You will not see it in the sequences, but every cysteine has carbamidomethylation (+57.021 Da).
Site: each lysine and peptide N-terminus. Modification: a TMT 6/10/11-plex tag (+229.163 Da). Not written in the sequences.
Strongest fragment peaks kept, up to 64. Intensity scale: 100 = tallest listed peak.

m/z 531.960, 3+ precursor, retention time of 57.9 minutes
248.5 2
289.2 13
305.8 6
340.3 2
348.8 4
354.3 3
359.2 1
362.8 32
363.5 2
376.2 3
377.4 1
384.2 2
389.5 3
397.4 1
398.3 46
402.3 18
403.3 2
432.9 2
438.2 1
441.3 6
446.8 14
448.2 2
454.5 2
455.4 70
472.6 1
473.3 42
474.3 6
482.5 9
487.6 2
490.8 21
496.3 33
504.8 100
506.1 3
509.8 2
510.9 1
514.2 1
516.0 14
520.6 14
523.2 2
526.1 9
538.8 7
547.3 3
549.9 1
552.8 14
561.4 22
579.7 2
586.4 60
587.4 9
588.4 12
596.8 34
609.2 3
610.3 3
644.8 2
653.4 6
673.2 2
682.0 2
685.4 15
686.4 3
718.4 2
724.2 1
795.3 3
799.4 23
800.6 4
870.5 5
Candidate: EHNNANVLALGGR
How sure: 99%
Next best: n/a
Calculated mass: 1592.8586 Da; Matched intensity: 78%; Cleavages seen: 10 of 12; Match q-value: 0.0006; Source protein: Ribose 5-phosphate isomerase B (PAPYR_7787, A0ABQ8UER4); Protein's organism: Paratrimastix pyriformis; Precursor neutral mass: 1592.858 Da
Identified fragments:
248.5 2 ?
289.2 13 y_3
305.8 6 b_3^2+
340.3 2 ?
348.8 4 ?
354.3 3 ?
359.2 1 ?
362.8 32 b_4^2+
363.5 2 ?
376.2 3 ?
377.4 1 ?
384.2 2 ?
389.5 3 ?
397.4 1 ?
398.3 46 b_5^2+
402.3 18 y_4
403.3 2 y_4 isotope
432.9 2 ?
438.2 1 ?
441.3 6 ?
446.8 14 ?
448.2 2 ?
454.5 2 ?
455.4 70 b_6^2+
472.6 1 ?
473.3 42 y_5
474.3 6 y_5 isotope
482.5 9 ?
487.6 2 ?
490.8 21 ?
496.3 33 b_2
504.8 100 b_7^2+
506.1 3 ?
509.8 2 ?
510.9 1 ?
514.2 1 ?
516.0 14 ?
520.6 14 ?
523.2 2 ?
526.1 9 precursor-H2O^3+
538.8 7 ?
547.3 3 ?
549.9 1 ?
552.8 14 b_8-NH3^2+ or b_8-H2O^2+
561.4 22 b_8^2+
579.7 2 ?
586.4 60 y_6
587.4 9 y_6 isotope
588.4 12 ?
596.8 34 b_9^2+
609.2 3 ?
610.3 3 ?
644.8 2 ?
653.4 6 b_10^2+
673.2 2 ?
682.0 2 b_11^2+
685.4 15 y_7
686.4 3 y_7 isotope
718.4 2 ?
724.2 1 ?
795.3 3 b_5
799.4 23 y_8
800.6 4 y_8 isotope
870.5 5 y_9

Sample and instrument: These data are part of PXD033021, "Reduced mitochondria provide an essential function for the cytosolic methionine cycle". Biological source: Paratrimastix pyriformis. Sample details: material: cells; tmt channels: differential centrifugation subcellular fractions (LOPIT). Digested with trypsin. MS instrument: Orbitrap Fusion | fragmentation: CID. Low-resolution MS/MS; allow 0.5 m/z on fragment masses.